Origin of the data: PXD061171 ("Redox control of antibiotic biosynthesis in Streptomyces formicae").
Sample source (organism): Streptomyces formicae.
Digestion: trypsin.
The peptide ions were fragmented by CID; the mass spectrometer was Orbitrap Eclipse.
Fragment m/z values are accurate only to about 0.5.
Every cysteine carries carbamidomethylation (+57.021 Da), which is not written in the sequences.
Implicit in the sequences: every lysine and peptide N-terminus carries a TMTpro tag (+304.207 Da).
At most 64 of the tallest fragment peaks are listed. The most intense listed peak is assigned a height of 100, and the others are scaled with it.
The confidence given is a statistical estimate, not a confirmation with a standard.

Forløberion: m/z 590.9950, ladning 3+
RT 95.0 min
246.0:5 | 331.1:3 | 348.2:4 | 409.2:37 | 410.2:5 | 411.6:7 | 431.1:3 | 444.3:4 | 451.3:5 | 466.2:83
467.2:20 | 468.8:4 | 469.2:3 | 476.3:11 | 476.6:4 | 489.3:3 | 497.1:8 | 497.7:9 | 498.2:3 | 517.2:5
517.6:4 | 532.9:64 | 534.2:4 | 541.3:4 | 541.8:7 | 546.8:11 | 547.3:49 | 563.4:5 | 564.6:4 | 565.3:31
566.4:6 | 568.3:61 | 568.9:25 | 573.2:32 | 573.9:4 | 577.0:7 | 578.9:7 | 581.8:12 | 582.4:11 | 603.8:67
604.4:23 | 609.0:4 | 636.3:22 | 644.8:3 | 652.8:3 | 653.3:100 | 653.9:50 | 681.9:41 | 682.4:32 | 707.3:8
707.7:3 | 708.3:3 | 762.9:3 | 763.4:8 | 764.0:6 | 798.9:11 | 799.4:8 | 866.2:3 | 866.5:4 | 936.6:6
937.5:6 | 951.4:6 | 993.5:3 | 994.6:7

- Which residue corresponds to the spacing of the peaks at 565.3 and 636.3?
  Spacing 71.0 -> alanine (A), residue mass 71.0.

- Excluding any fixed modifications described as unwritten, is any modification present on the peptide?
  No, none.

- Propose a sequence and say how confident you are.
  1. AAVFEELAAVGYAR [0.99]

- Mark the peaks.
  246.0 is y2, 348.2 is a1, 409.2 is y3, 410.2 is y3 iso1, 466.2 is y4, 467.2 is y4 iso1, 476.3 is b6++, 532.9 is b7++, 547.3 is y5-H2O, 565.3 is y5, 566.4 is y5 iso1, 568.3 is b8++, 603.8 is b9++, 636.3 is y6, 653.3 is b10++, 681.9 is b11++, 707.3 is y7, 763.4 is b12++, 798.9 is b13++, 951.4 is b6

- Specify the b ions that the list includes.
  b6, b7, b8, b9, b10, b11, b12 and b13.

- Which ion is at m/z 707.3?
  m/z 707.3 = y7; the last 7 residues (AAVGYAR), charge 1+.

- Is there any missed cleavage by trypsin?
  Missed sites: 0.